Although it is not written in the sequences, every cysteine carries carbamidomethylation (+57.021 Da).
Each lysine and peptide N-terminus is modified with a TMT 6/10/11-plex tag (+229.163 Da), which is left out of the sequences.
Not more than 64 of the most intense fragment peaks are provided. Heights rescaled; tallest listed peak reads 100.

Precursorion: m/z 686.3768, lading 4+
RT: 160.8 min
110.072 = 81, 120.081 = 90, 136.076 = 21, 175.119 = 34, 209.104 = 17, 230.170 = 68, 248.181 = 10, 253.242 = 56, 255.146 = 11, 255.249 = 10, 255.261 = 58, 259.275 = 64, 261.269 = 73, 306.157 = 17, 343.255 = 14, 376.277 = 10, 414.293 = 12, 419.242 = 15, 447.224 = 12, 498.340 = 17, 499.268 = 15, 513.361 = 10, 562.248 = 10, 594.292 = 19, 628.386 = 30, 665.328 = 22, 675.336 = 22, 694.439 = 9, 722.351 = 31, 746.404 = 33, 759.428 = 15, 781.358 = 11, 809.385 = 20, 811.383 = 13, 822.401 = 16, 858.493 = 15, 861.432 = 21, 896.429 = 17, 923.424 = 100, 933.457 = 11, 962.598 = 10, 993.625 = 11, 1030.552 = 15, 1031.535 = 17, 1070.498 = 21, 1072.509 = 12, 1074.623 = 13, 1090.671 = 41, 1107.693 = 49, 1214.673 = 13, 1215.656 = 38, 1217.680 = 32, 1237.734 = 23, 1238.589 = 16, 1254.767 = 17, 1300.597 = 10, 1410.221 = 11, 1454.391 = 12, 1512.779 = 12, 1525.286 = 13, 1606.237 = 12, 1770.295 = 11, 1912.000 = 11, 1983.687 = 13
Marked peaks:
* 175.119 = y1 +R
* 498.340 = y4 +PII
* 1107.693 = y10
* 1254.767 = y11 +F
* 447.224 = b2 +CG
* 594.292 = b3 +F
* 665.328 = b4 +A
* 722.351 = b5 +G
* 809.385 = b6 +S
* 923.424 = b7 +N
* 1070.498 = b8 +F
* 1238.589 = b10 +PA
* 694.439 = y6-NH3
* 993.625 = y9-NH3
* 1090.671 = y10-NH3
* 1237.734 = y11-NH3
* 306.157 = int(PAH)
* 419.242 = int(PAHI)
* 110.072 = imm(H)
* 120.081 = imm(F)
* 230.170 = whole tag
Sequences that fit:
1. CGFAGSNFPAHIFPSLVGRPIIR - confident, 99%
Modifications: only the fixed ones
Chemical formula: C124[13C]4H197N34[15N]O30S
Monoisotopic mass: 2741.4791 Da
Matched intensity: 46%
Backbone bonds with an ion: 12 of 22
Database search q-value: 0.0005
From protein: Actin-related protein 2 (MGAL_10B061565, A0A8B6EGI0)
Location: 20-42
Taxon: Mytilus galloprovincialis
Neutral mass: 2741.478 Da
Order not fixed by the main ion series: C1-G2, P9-A10, H11-I12, P14-R19, P20-I22
Looks chimeric with: GDCLFIPYQWYHQVYSHSGR (4+, m/z 686.33): b3 562.248, b4 675.336, b5 822.401, y8 933.457

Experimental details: The sample comes from Mytilus galloprovincialis. Sample details: run type: fraction series; material: gills; mixed conditions: control, solvent control (acetone) and TDCPP 10 µg/L at 7 and 28 days; extract: high pH reversed-phase peptide fraction; fraction: fraction 8. Digestion protease: trypsin. Instrument for these spectra: LTQ Orbitrap Elite.